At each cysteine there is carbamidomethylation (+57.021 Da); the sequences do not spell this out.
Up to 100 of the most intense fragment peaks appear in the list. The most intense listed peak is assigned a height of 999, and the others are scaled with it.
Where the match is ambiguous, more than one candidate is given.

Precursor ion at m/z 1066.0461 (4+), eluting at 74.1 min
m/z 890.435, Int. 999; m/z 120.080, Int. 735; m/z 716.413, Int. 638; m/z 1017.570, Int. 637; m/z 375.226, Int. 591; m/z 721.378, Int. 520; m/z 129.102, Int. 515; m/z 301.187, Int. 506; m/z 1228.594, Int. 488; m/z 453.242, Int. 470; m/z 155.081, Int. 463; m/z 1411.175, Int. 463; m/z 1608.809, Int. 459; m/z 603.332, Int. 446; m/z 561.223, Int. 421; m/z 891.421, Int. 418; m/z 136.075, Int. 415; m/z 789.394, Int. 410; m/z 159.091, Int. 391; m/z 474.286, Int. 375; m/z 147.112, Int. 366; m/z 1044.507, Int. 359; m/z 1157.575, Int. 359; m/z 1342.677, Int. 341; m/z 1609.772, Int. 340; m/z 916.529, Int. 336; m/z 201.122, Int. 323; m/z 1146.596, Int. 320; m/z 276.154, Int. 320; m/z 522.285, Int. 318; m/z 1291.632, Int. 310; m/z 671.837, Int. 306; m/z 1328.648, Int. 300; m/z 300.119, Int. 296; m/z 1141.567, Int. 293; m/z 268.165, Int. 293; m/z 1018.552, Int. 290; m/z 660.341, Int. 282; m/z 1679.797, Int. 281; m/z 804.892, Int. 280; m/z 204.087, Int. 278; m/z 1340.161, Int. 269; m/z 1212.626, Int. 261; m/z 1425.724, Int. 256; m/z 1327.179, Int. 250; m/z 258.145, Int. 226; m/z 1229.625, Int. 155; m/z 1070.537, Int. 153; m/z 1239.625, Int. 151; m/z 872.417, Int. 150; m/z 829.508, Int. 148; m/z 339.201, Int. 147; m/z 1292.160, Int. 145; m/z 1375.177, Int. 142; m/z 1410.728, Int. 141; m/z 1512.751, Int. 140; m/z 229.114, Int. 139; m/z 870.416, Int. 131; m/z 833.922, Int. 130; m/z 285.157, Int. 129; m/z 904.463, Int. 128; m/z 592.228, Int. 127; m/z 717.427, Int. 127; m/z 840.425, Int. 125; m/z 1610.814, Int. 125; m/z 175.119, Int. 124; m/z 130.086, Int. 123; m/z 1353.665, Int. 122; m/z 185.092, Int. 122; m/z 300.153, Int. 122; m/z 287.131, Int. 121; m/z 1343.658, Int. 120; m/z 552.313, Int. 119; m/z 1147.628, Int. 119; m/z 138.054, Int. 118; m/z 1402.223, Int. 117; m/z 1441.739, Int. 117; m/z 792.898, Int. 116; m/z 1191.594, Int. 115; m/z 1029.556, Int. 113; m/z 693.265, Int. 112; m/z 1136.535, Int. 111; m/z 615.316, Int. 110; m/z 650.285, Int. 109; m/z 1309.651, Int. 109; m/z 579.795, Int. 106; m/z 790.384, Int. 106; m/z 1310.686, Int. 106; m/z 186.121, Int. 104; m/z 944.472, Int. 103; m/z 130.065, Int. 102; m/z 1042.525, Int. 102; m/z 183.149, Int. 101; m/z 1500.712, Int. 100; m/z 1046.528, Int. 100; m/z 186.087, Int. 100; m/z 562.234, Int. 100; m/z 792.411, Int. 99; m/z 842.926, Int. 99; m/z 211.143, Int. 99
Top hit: FRQDIETPGLANVAATVMNLHGFVAPSDYETSLIEVVEK 99%
Formula: C190H298N48O61S; Mass error: +3.3 ppm; Bond coverage: 22 of 38; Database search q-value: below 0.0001; Observed mass: 4260.155 Da; Stretches of unproven order: F1-I5, P8-G9, A11-N12, M18-V24, P26-E30
Ion assignments: imm(F) 120.08, y1-18 129.10, y1-17 130.09, imm(Y) 136.08, y1 147.11, int PG 155.08, int PS 185.09, int AN 186.09, int TV 201.12, y2-18 258.15, int PGL 268.17, y2 276.15, int ANV 285.16, int PSD 300.12, int PGLA 339.20, y3 375.23, int PGLAN 453.24, y4 474.29, int PGLANV 552.31, y5 603.33, b5 660.34, b12^2 671.84, int PSDYET 693.27, y6 716.41, b13^2 721.38, b6 789.39, b15^2 792.41, y14^2 804.89, y7 829.51, b16-18^2 833.92, y15^2 840.43, b16^2 842.93, b7-18 872.42, b7 890.44, y8 916.53, y9 1017.57, b9 1044.51, b10 1157.58, y22^2 1239.63, b25^2 1327.18, b12 1342.68, y25^2 1375.18, y26-17^2 1402.22, y26^2 1410.73, b13 1441.74, b14 1512.75, y14 1608.81

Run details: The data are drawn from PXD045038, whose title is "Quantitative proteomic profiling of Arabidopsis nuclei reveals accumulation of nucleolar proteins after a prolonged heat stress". Source organism: Arabidopsis thaliana. Recorded for this sample: strain: Col-0; material: seedling nuclei; time: 15-day-old seedlings; medium: MS medium with 1% sucrose; extract: nuclear protein extract. Proteolysis was carried out with trypsin. Tandem mass spectra were obtained on Q Exactive Plus.